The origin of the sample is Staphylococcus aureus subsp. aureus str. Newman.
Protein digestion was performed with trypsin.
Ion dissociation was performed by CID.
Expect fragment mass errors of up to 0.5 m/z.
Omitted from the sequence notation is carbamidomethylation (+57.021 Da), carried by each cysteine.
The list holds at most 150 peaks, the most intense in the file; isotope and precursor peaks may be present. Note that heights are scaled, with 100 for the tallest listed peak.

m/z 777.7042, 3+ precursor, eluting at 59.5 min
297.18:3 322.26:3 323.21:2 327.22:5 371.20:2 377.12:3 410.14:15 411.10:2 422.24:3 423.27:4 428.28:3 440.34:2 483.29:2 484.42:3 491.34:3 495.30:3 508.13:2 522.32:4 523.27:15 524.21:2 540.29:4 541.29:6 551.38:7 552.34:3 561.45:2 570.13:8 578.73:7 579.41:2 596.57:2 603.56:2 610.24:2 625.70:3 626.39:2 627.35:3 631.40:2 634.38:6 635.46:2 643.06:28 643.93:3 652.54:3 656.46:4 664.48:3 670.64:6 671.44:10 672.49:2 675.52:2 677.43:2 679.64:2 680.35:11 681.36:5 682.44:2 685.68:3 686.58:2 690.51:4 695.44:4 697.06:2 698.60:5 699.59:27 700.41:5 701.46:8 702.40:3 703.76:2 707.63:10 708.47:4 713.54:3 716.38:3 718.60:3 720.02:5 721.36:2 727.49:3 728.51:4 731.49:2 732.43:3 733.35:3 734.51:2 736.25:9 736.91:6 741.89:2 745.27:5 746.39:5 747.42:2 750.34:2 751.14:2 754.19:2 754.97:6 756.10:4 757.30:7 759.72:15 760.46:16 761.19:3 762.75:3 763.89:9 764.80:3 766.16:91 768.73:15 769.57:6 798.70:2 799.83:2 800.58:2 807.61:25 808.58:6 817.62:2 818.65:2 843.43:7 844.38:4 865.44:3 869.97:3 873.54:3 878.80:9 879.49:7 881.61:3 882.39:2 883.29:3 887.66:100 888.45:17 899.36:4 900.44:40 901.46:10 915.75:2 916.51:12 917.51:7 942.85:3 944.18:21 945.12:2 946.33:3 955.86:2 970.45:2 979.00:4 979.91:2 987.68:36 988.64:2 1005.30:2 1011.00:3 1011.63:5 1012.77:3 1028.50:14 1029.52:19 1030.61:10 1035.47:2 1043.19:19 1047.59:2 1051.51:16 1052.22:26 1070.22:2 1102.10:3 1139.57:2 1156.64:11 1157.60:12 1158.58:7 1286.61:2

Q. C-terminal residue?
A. R, arginine.

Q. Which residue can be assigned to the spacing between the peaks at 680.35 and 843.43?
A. The match is tyrosine (Y): gap 163.08, residue mass 163.06.

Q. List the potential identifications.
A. QTQSICSELKQQGYEQTFR
Assignment confidence: secure

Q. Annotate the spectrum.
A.
322.26	y2
423.27	y3
551.38	y4
680.35	y5
843.43	y6
900.44	y7
1028.50	y8
1156.64	y9
643.06	y10(2+)
699.59	y11(2+)
763.89	y12(2+)
807.61	y13(2+)
887.66	y14(2+)
944.18	y15(2+)
987.68	y16(2+)
1051.51	y17(2+)
1047.59	b9
916.51	b8-18
1029.52	b9-18
1157.60	b10-18
707.63	b12-18(2+)
701.46	y17(3+) or b6-17
552.34	y4 iso1
681.36	y5 iso1
844.38	y6 iso1
901.46	y7 iso1
917.51	b8-18 iso1
1030.61	b9-18 iso1
1158.58	b10-18 iso1

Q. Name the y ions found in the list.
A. y2, y3, y4, y5, y6, y7, y8, y9, y10, y11, y12, y13, y14, y15, y16 and y17.